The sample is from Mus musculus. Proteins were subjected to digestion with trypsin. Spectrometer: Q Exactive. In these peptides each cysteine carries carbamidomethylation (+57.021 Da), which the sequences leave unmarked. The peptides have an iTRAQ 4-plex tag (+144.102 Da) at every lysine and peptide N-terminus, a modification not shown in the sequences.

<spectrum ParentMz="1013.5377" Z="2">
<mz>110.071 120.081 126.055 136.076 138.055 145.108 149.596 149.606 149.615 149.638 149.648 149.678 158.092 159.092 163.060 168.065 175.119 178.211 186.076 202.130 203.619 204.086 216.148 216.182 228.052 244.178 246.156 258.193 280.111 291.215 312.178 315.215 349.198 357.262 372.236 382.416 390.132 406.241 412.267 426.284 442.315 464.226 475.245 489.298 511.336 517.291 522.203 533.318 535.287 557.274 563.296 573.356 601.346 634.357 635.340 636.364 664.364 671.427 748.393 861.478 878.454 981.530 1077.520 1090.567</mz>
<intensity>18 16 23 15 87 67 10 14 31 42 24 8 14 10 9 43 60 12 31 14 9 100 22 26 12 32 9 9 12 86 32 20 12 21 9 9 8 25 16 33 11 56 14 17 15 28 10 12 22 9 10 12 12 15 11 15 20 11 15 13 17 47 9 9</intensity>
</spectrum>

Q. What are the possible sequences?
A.
1. VICFVDVSTLNVEDK 99%

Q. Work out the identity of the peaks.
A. [(291.215, "y1"), (406.241, "y2"), (535.287, "y3"), (634.357, "y4"), (748.393, "y5"), (861.478, "y6"), (244.178, "b1"), (357.262, "b2"), (517.291, "b3"), (664.364, "b4"), (878.454, "b6"), (216.182, "a1"), (489.298, "a3"), (636.364, "a4"), (522.203, "internal CFVD"), (120.081, "Imm-F"), (145.108, "cleaved tag")]

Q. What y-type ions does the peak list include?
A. y1, y2, y3, y4, y5 and y6.

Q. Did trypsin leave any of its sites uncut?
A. No missed cleavages.

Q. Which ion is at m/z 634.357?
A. The identity of the m/z 634.357 peak is y4: the last 4 residues (VEDK), charge 1+.